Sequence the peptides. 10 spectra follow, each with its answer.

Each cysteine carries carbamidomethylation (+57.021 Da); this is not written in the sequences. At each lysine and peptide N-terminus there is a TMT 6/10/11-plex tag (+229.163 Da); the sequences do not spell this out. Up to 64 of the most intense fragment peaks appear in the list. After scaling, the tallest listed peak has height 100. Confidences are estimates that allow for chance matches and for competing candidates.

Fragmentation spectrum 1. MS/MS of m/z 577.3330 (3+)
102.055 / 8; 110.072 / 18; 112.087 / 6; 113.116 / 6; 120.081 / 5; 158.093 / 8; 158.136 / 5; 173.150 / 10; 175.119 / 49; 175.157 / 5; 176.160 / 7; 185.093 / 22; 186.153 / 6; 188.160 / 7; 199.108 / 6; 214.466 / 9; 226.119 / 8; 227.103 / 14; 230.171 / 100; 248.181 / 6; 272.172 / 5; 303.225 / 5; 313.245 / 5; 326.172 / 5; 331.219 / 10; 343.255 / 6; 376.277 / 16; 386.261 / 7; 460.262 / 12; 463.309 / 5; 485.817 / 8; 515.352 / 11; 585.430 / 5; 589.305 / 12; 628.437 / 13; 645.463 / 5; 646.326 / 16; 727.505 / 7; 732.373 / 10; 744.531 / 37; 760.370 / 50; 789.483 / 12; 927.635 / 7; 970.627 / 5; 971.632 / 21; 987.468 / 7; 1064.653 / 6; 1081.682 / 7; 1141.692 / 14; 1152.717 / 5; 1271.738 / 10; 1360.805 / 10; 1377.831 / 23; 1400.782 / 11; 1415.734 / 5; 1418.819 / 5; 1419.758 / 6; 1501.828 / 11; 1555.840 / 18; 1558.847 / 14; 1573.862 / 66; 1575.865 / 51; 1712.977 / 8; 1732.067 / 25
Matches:
1. TEEGNPEVLKR [0.99]
Modifications: only the fixed ones; Protein: Son of sevenless homolog 1 (SOS1, Q07889); Order not fixed by the main ion series: P6-E7, L9-K10
Peak annotations: 102.06 imm E, 112.09 imm R-NH3, 158.09 y1-NH3, 175.12 y1, 230.17 cleaved tag, 303.23 a1, 326.17 int(PEV), 331.22 b1, 460.26 b2, 485.82 y6 2+, 515.35 y2-NH3, 589.31 b3, 628.44 y3-NH3, 645.46 y3, 646.33 b4, 727.51 y4-NH3, 732.37 a5, 744.53 y4, 760.37 b5, 970.63 y6, 1141.69 y8

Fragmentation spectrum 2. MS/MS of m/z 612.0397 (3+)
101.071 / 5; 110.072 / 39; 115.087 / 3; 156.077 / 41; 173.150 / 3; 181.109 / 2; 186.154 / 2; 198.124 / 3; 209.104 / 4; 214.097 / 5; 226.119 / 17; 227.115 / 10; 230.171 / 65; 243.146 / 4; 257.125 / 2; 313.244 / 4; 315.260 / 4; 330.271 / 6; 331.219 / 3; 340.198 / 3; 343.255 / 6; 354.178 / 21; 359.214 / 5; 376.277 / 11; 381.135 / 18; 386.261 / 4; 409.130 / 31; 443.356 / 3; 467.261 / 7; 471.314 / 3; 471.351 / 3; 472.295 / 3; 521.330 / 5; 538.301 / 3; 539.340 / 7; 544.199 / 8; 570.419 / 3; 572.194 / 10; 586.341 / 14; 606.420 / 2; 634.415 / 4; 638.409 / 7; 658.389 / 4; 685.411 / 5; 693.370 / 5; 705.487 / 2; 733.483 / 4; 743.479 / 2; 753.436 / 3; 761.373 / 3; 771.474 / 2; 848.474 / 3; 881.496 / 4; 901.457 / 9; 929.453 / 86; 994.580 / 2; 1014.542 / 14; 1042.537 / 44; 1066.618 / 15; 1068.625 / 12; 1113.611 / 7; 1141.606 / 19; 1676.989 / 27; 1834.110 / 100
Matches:
1. EICELQVKK [0.90]
Modifications: only the fixed ones; Protein: Progesterone-induced-blocking factor 1 (PIBF1, Q8WXW3); Order not fixed by the main ion series: C3-E4, L5-K8
Peak annotations: 101.07 imm Q, 230.17 cleaved tag, 331.22 a1, 359.21 b1, 376.28 y1, 472.30 b2, 761.37 b4, 1834.11 precursor

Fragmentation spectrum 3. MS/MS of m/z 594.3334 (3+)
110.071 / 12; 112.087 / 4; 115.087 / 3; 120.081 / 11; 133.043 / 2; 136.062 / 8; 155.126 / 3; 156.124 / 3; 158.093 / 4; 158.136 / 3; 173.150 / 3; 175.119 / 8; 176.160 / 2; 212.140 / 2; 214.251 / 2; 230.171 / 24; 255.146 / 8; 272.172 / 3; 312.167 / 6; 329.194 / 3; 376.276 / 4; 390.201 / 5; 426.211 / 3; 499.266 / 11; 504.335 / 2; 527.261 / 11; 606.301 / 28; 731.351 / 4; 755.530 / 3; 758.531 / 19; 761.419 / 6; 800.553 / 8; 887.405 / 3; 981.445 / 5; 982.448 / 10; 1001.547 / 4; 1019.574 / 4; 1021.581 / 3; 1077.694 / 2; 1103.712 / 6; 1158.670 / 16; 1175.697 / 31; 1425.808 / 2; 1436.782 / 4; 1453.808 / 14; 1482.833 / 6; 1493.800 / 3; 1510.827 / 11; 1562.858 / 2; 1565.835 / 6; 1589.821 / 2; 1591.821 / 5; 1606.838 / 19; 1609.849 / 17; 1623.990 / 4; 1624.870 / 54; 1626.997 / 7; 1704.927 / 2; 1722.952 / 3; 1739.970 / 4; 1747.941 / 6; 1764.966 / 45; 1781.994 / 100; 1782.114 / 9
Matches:
1. KGRPYDYNGPR [0.99]
Modifications: only the fixed ones; Protein: Protein disulfide-isomerase A4 (PDIA4, P13667); Order not fixed by the main ion series: K1-R3, P4-D6, Y7-N8
Peak annotations: 112.09 imm R-NH3, 158.09 y1-NH3, 175.12 y1, 230.17 cleaved tag, 255.15 y2-NH3, 272.17 y2, 312.17 y3-NH3, 329.19 y3, 426.21 y4-NH3, 606.30 y5, 800.55 b3, 981.45 y8, 1158.67 b6-NH3, 1175.70 b6

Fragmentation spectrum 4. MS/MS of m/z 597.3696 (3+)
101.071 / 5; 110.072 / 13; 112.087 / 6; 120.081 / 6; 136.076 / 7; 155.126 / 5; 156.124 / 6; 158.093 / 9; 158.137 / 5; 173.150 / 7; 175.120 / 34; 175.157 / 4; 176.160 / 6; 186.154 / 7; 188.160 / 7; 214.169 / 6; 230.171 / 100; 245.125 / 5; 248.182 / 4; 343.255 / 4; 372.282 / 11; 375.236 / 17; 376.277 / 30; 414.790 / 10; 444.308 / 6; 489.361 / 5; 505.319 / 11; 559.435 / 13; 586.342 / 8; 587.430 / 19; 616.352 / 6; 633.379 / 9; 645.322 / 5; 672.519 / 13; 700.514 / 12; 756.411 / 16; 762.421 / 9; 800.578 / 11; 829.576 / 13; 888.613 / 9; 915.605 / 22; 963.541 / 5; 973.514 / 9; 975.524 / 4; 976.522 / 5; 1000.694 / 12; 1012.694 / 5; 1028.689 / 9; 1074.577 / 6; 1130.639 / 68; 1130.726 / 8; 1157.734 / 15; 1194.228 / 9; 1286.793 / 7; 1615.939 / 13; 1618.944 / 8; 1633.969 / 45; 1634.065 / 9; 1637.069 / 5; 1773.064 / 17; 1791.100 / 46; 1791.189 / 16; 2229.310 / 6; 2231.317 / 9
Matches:
1. KLQSLEQEK [0.99]
Modifications: only the fixed ones; Protein: Neurabin-2 (PPP1R9B, Q96SB3); Order not fixed by the main ion series: none
Peak annotations: 101.07 imm Q, 230.17 cleaved tag, 376.28 y1, 414.79 b3 2+, 505.32 y2, 559.44 a1, 587.43 b1, 616.35 y3-NH3, 633.38 y3, 672.52 a2, 700.51 b2, 762.42 y4, 800.58 a3, 915.61 b4, 1000.69 a5, 1028.69 b5, 1157.73 b6

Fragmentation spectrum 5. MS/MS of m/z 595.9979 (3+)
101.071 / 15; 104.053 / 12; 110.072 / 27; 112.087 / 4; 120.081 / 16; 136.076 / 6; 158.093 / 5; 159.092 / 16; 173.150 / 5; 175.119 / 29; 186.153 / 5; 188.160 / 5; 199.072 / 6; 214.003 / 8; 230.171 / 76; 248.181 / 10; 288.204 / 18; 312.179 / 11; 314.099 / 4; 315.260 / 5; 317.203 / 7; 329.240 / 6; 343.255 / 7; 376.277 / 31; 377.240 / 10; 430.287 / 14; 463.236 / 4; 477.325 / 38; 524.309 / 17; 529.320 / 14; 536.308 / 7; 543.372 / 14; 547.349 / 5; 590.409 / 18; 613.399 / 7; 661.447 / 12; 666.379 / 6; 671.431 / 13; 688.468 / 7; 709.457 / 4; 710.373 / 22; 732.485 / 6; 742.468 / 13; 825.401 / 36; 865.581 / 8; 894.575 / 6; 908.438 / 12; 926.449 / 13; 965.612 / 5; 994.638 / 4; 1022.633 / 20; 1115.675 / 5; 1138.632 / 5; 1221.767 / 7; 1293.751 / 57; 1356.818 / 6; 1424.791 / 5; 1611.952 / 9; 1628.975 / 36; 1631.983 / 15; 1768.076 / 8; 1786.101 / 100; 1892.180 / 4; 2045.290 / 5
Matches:
1. FFADDTQAALTK [0.99]
Modifications: only the fixed ones; Protein: E3 UFM1-protein ligase 1 (UFL1, O94874); Order not fixed by the main ion series: A3-D4
Peak annotations: 101.07 imm Q, 120.08 imm F, 230.17 cleaved tag, 376.28 y1, 377.24 b1, 477.33 y2, 524.31 b2, 590.41 y3, 661.45 y4, 710.37 b4, 732.49 y5, 825.40 b5, 908.44 b6-H2O, 926.45 b6

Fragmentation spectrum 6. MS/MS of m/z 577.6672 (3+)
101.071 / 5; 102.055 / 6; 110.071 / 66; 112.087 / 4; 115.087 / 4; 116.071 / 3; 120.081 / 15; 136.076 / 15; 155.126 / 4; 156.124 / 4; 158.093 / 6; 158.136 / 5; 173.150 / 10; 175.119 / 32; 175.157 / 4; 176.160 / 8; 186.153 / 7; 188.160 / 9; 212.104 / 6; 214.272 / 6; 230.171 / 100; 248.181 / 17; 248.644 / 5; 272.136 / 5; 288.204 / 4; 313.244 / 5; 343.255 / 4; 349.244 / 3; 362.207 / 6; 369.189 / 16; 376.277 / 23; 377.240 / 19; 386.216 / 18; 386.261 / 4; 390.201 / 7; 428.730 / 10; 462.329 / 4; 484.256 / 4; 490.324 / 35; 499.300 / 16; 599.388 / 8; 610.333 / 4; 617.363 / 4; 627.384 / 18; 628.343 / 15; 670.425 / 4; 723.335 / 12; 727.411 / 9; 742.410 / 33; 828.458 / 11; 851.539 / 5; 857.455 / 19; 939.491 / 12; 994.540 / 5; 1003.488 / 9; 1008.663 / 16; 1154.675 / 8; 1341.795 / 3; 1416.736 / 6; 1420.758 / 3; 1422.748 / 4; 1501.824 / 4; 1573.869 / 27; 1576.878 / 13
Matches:
1. CFADFQKK [0.90]
Modifications: only the fixed ones; Protein: AN1-type zinc finger protein 3 (ZFAND3, Q9H8U3); Order not fixed by the main ion series: F2-D4, F5-K7
Peak annotations: 101.07 imm Q, 120.08 imm F, 230.17 cleaved tag, 362.21 a1, 376.28 y1, 390.20 b1, 723.34 b4, 1008.66 y4, 1341.80 y7

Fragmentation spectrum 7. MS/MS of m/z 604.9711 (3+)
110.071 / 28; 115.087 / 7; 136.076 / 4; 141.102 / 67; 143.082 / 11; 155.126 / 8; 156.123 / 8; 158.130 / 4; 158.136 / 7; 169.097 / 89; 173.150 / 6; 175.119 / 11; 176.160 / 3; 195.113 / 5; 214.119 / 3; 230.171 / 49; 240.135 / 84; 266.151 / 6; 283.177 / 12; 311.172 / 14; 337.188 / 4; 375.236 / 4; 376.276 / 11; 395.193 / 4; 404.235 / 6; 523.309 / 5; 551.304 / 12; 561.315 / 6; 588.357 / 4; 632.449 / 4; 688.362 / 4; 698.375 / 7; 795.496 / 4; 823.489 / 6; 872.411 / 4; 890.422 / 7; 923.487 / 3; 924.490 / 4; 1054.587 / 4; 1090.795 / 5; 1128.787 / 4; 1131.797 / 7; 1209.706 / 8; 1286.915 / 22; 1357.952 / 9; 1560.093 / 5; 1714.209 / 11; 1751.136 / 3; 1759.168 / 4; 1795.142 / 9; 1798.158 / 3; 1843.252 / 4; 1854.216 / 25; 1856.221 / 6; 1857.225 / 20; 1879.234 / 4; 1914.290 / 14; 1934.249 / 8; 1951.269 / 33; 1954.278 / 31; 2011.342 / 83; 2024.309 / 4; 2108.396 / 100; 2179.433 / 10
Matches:
1. SSFHSDPQHWLSR [0.90]
Modifications: only the fixed ones; Protein: Specifically androgen-regulated gene protein (SARG, Q9BW04); Order not fixed by the main ion series: S1-S2, S5-D6, P7-Q8, L11-S12
Peak annotations: 110.07 imm H, 175.12 y1, 230.17 cleaved tag, 375.24 y3, 404.24 b2, 523.31 a3, 551.30 b3, 561.32 y4, 688.36 b4, 698.38 y5, 872.41 b6-H2O, 890.42 b6, 923.49 y7

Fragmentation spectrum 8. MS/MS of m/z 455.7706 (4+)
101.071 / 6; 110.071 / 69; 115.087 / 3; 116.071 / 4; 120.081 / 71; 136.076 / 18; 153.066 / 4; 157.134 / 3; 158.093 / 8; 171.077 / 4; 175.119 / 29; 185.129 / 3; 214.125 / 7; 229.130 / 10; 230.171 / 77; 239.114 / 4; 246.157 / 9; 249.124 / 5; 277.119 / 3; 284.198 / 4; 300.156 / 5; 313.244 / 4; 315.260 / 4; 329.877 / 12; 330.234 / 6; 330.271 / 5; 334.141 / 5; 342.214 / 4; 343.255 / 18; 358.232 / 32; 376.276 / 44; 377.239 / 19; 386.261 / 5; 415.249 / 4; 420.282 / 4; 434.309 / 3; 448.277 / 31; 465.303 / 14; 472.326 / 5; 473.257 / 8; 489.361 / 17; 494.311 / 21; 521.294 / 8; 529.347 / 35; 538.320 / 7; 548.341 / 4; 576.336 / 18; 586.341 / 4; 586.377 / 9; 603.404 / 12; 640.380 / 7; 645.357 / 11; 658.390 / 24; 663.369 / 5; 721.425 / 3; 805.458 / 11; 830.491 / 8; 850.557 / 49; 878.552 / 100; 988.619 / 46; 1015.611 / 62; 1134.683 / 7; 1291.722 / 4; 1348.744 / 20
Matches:
1. QYKHFEGLIAR [0.99]
Modifications: only the fixed ones; Protein: Exocyst complex component 1 (EXOC1, Q9NV70); Order not fixed by the main ion series: none
Peak annotations: 101.07 imm Q, 110.07 imm H, 120.08 imm F, 136.08 imm Y, 157.13 int(IA-CO), 158.09 y1-NH3, 175.12 y1, 185.13 int(IA), 229.13 y2-NH3, 230.17 cleaved tag, 246.16 y2, 249.12 int(FE-CO), 277.12 int(FE), 284.20 int(GLI), 300.16 int(EGL), 330.23 a1, 334.14 int(FEG), 342.21 y3-NH3, 358.23 b1, 472.33 y4, 521.29 b2, 529.35 y5, 640.38 y6-H2O, 658.39 y6, 805.46 y7, 850.56 a3, 878.55 b3, 1015.61 b4, 1291.72 b6, 1348.74 b7

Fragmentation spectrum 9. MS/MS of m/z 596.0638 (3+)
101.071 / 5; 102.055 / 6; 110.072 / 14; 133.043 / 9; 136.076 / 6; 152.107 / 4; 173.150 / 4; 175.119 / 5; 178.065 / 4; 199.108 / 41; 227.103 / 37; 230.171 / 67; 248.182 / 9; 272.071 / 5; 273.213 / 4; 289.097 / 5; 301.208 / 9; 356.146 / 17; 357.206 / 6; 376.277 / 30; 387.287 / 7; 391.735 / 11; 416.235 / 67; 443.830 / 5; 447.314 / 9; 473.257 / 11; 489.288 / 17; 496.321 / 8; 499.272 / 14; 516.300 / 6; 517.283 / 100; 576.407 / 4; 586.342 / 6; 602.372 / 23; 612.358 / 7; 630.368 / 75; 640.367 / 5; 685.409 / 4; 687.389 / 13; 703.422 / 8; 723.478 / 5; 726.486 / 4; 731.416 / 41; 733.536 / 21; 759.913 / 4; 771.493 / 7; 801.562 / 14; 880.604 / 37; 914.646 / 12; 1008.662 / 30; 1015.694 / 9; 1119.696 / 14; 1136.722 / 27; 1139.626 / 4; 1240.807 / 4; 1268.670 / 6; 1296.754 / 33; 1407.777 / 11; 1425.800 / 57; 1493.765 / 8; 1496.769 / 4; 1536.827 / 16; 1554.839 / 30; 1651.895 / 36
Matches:
1. TKLITPQVAK [0.90]
Modifications: only the fixed ones; Protein: Protein PAT1 homolog 1 (PATL1, Q86TB9); Order not fixed by the main ion series: T1-L3, P6-Q7
Peak annotations: 101.07 imm Q, 230.17 cleaved tag, 376.28 y1, 447.31 y2, 771.49 y5, 801.56 b3, 914.65 b4, 1015.69 b5, 1240.81 b7

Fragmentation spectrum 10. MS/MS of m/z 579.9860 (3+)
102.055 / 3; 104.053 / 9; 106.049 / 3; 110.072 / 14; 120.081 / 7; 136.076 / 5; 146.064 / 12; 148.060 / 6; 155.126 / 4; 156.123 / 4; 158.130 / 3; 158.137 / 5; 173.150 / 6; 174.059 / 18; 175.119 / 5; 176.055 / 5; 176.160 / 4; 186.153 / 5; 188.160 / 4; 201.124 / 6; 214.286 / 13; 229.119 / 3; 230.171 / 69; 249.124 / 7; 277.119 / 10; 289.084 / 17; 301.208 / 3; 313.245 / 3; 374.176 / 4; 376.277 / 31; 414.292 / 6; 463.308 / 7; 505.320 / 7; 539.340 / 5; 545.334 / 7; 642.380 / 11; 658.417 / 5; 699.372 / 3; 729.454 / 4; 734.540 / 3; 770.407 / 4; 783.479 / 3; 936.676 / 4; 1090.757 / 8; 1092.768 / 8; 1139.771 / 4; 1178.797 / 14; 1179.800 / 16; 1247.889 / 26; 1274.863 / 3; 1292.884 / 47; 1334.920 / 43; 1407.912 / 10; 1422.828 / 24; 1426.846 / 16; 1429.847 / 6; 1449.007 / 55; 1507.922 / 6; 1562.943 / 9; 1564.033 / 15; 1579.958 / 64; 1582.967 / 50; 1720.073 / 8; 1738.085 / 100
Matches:
1. ALMLAM(ox)GYHEK [0.90]
Modifications: oxidation on M6; Protein: NEDD8 ultimate buster 1 (NUB1, Q9Y5A7); Order not fixed by the main ion series: M6-Y8
Peak annotations: 102.06 imm E, 104.05 imm M, 110.07 imm H, 136.08 imm Y, 230.17 cleaved tag, 301.21 b1, 376.28 y1, 414.29 b2, 505.32 y2, 545.33 b3, 642.38 y3, 658.42 b4, 729.45 b5

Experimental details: The sample under study is from Homo sapiens. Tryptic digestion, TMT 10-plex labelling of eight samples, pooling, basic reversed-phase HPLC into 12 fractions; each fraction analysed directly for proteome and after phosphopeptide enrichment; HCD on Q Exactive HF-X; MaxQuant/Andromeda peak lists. The protease here was trypsin. The instrument used was Q Exactive HF-X. Fragment m/z values are singly charged equivalents where a charge could be assigned, and as recorded otherwise.